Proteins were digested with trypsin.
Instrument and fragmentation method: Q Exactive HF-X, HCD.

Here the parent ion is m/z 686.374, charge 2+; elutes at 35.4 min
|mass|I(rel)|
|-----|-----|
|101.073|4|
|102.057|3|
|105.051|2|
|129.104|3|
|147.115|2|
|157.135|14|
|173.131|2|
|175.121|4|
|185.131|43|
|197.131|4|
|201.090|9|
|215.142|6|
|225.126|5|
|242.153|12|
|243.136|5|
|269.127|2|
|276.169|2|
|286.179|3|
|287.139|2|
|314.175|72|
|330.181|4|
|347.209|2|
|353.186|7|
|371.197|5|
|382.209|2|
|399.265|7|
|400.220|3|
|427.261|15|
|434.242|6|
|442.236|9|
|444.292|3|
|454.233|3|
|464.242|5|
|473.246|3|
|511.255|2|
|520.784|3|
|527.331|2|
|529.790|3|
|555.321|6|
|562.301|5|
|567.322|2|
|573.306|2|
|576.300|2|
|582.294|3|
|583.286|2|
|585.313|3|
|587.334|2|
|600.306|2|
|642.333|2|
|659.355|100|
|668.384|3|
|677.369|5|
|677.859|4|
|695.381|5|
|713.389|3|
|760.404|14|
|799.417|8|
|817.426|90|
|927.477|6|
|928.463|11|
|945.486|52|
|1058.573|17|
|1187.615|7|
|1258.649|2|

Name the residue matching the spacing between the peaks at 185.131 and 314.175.
That is a gap of 129.044, so it matches glutamate (E) (residue mass 129.043).

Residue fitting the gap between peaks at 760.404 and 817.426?
Gap 57.022: glycine (G), residue mass 57.021.

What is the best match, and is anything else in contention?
{"IAELQGTPGASATR": "99%"}

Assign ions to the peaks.
659.355 -> y7; 817.426 -> y9; 314.175 -> b3; 945.486 -> y10; 185.131 -> b2; 1058.573 -> y11; 427.261 -> b4; 760.404 -> y8; 157.135 -> a2; 242.153 -> internal LQ; 928.463 -> y10-NH3; 201.090 -> internal AE; 442.236 -> internal AELQ; 799.417 -> y9-H2O; 399.265 -> a4; 353.186 -> internal ELQ-H2O; 1187.615 -> y12; 555.321 -> b5; 434.242 -> y4; 927.477 -> y10-H2O; 215.142 -> internal EL-CO; 677.369 -> parent-H2O++; 371.197 -> internal ELQ; 562.301 -> y6; 243.136 -> internal EL; 464.242 -> y10-H2O++; 225.126 -> internal EL-H2O; 695.381 -> b7-H2O; 677.859 -> parent-NH3++; 330.181 -> y7++; 175.121 -> y1; 101.073 -> Q immonium; 286.179 -> a3; 529.790 -> y11++; 102.057 -> E immonium; 473.246 -> y10++; 520.784 -> y11-H2O++; 713.389 -> b7; 287.139 -> internal QGT; 347.209 -> y3; 1258.649 -> y13; 642.333 -> y7-NH3; 269.127 -> internal QGT-H2O; 276.169 -> y2

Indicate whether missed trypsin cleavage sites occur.
No missed sites.